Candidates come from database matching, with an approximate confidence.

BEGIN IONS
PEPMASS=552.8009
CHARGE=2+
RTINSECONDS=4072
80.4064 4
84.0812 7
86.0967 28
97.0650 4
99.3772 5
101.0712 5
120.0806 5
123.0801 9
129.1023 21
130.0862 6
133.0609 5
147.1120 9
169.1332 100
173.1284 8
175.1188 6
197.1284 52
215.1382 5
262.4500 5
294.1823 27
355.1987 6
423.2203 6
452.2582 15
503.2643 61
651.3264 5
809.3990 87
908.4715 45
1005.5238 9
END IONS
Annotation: y1 147.1120; y2 294.1823; y3 423.2203; y5 651.3264; y7 809.3990; y8 908.4715; y9 1005.5238; y9++ 503.2643; b2 197.1284; y1-H2O 129.1023; y1-NH3 130.0862; a2 169.1332; internal-PVGT 355.1987; imm(K-NH3) 84.0812; imm(F) 120.0806
Peptide call: VPVGTEVEFK
Est. probability: 0.99
Modifications: none | Mass error: +0.9 ppm | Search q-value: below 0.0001 | Source protein: CBM20 domain-containing protein (CHLRE_17g719900v5, A0A2K3CQ83) | Measured neutral mass: 1103.587 Da | Residues the ladder does not order: G4-T5, E6-V7

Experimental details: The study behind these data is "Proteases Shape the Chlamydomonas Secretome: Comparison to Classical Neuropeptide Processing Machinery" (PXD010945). Organism(s): Chlamydomonas reinhardtii. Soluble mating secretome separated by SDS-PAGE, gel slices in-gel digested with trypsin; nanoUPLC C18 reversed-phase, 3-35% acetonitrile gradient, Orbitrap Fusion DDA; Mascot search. Conditions of this sample: material: soluble secretome of mating gametes; extract: SDS-PAGE gel slice, tryptic digest. The proteins underwent trypsin digestion. Acquisition was done on Orbitrap Fusion.